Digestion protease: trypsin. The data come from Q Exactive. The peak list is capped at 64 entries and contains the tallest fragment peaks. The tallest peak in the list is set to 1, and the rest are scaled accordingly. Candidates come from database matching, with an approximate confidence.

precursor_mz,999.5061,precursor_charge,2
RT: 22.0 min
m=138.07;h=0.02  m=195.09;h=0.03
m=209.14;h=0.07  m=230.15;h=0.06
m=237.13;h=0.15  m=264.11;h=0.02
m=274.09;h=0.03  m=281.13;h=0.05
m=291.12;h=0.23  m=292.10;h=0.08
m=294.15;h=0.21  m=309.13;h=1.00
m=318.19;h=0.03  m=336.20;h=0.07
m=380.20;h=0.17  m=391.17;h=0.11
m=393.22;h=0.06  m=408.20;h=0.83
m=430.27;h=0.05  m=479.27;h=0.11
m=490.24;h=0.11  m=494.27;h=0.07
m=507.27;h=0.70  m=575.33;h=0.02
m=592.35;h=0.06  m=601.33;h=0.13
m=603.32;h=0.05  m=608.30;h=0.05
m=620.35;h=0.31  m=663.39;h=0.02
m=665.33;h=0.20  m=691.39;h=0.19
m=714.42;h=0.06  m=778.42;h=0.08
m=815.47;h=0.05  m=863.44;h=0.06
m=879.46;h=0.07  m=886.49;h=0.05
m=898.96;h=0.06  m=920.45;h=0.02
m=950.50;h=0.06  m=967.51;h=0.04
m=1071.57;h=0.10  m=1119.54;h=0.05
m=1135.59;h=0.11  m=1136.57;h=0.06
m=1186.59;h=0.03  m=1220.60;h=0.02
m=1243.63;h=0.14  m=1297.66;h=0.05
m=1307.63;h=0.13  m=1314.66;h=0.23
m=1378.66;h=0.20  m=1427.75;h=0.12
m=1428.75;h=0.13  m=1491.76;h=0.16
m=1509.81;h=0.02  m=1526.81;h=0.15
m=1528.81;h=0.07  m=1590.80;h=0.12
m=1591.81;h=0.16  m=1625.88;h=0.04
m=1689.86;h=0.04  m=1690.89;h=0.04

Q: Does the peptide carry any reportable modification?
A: Reportable modification: yes; oxidation on M19.

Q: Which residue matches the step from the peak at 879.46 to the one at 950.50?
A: Here the gap is 71.04, a match for alanine (A) with its residue mass of 71.04.

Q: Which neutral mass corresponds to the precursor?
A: Using (m/z − 1.00728) × 2, the mass is 1996.998 Da.

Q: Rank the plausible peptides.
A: NGHVVIAGDGQATLGNTVM(ox)K
How sure: 0.99
Alternatives: -

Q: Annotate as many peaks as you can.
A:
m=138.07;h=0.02 [unassigned]  m=195.09;h=0.03 [internal GH]
m=209.14;h=0.07 [internal HV-CO]  m=230.15;h=0.06 [y2-CH4SO]
m=237.13;h=0.15 [internal HV]  m=264.11;h=0.02 [unassigned]
m=274.09;h=0.03 [unassigned]  m=281.13;h=0.05 [a3]
m=291.12;h=0.23 [b3-H2O]  m=292.10;h=0.08 [b3-NH3]
m=294.15;h=0.21 [y2]  m=309.13;h=1.00 [b3]
m=318.19;h=0.03 [unassigned]  m=336.20;h=0.07 [internal HVV]
m=380.20;h=0.17 [a4]  m=391.17;h=0.11 [b4-NH3]
m=393.22;h=0.06 [y3]  m=408.20;h=0.83 [b4]
m=430.27;h=0.05 [y4-CH4SO]  m=479.27;h=0.11 [a5]
m=490.24;h=0.11 [b5-NH3]  m=494.27;h=0.07 [y4]
m=507.27;h=0.70 [b5]  m=575.33;h=0.02 [unassigned]
m=592.35;h=0.06 [a6]  m=601.33;h=0.13 [y6-CH4SO]
m=603.32;h=0.05 [b6-NH3]  m=608.30;h=0.05 [y5]
m=620.35;h=0.31 [b6]  m=663.39;h=0.02 [a7]
m=665.33;h=0.20 [y6]  m=691.39;h=0.19 [b7]
m=714.42;h=0.06 [y7-CH4SO]  m=778.42;h=0.08 [y7]
m=815.47;h=0.05 [y8-CH4SO]  m=863.44;h=0.06 [b9]
m=879.46;h=0.07 [y8]  m=886.49;h=0.05 [y9-CH4SO]
m=898.96;h=0.06 [unassigned]  m=920.45;h=0.02 [b10]
m=950.50;h=0.06 [y9]  m=967.51;h=0.04 [prec-CH4SO^2]
m=1071.57;h=0.10 [y11-CH4SO]  m=1119.54;h=0.05 [b12]
m=1135.59;h=0.11 [unassigned]  m=1136.57;h=0.06 [unassigned]
m=1186.59;h=0.03 [unassigned]  m=1220.60;h=0.02 [b13]
m=1243.63;h=0.14 [y13-CH4SO]  m=1297.66;h=0.05 [unassigned]
m=1307.63;h=0.13 [y13]  m=1314.66;h=0.23 [y14-CH4SO]
m=1378.66;h=0.20 [y14]  m=1427.75;h=0.12 [y15-CH4SO]
m=1428.75;h=0.13 [y15-CH4SO+i]  m=1491.76;h=0.16 [y15]
m=1509.81;h=0.02 [unassigned]  m=1526.81;h=0.15 [y16-CH4SO]
m=1528.81;h=0.07 [unassigned]  m=1590.80;h=0.12 [y16]
m=1591.81;h=0.16 [y16+i]  m=1625.88;h=0.04 [y17-CH4SO]
m=1689.86;h=0.04 [y17]  m=1690.89;h=0.04 [unassigned]

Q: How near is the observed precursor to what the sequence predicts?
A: The m/z calculates to 999.5073, so the error is -1.2 ppm.

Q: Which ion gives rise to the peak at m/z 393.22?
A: Peak m/z 393.22 -> y3: the last 3 residues (VMK), charge 1+.

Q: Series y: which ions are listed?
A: y2, y3, y4, y5, y6, y7, y8, y9, y13, y14, y15, y16 and y17.

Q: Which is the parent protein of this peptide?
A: ATP-dependent protease subunit HslV (hslV, P0A271, Salmonella typhimurium), residues 10 to 29; it is shared, with other genes numbering 1.